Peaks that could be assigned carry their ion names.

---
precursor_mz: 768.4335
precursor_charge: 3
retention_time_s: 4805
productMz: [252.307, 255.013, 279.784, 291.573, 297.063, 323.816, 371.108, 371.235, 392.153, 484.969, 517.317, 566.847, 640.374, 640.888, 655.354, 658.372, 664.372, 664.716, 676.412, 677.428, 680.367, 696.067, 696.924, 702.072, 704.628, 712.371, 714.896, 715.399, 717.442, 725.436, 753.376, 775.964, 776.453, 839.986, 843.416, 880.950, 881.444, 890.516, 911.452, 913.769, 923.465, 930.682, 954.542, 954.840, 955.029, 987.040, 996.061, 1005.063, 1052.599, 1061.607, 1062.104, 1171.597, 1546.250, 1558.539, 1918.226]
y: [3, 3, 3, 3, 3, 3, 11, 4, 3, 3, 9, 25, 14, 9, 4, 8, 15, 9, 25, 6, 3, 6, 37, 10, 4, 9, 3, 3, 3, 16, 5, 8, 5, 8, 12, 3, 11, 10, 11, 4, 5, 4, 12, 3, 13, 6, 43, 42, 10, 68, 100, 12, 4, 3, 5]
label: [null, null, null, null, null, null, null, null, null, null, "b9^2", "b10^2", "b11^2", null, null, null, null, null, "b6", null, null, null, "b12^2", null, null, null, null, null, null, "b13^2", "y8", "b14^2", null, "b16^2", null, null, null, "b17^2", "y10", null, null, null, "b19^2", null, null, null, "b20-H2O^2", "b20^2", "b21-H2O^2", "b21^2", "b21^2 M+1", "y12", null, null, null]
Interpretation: KHPSLIPLFVFIGTGATGATLY (prob. 99%)
Precursor error: +2.7 ppm; Share of listed intensity explained: 68%; Protein's organism: Homo sapiens; Measured neutral mass: 2302.279 Da; Cleavage: one end was not made by the enzyme

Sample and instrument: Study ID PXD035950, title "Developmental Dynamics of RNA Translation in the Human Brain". The sample comes from Homo sapiens. enzyme=trypsin. Fragment spectra were generated by CID and measured on LTQ Orbitrap Velos.